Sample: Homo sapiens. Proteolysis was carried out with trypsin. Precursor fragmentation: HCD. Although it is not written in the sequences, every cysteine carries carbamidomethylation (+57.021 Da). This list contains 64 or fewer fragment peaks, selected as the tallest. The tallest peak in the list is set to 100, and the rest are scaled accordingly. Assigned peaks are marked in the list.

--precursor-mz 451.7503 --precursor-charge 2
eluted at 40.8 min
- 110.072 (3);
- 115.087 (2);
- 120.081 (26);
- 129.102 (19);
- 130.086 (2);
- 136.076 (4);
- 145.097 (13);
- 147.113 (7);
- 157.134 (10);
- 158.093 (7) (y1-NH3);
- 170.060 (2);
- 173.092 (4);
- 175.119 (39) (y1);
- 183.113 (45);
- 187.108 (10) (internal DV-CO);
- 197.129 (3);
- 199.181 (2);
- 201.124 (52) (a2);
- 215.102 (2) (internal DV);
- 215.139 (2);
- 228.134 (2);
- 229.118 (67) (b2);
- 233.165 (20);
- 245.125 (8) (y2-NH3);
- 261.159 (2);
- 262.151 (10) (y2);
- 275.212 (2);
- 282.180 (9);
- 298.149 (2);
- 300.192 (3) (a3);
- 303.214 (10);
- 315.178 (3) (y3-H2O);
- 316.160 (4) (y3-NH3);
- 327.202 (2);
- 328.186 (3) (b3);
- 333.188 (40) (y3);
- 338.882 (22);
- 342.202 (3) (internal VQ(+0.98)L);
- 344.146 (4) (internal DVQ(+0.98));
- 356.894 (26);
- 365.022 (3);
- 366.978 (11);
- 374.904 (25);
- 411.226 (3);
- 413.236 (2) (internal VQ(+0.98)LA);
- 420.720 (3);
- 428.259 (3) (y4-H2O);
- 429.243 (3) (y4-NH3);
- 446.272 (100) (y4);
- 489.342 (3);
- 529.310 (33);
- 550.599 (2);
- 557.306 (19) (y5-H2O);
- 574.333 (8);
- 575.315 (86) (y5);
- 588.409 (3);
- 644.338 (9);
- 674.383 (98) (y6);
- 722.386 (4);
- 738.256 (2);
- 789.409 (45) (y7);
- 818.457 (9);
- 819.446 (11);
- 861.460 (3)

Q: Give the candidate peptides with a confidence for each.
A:
#1 LDVQ(+0.98)LASR | 99%

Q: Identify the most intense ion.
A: Ion y4 is the peak at m/z 446.272: the last 4 residues (LASR), charge 1+.

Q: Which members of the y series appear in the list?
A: y1, y2, y3, y4, y5, y6 and y7.

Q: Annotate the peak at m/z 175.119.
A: m/z 175.119 is due to y1, that is, the last residue (R), charge 1+.

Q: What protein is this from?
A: COMM domain-containing protein 2 (COMMD2, Q86X83), residues 131 to 138.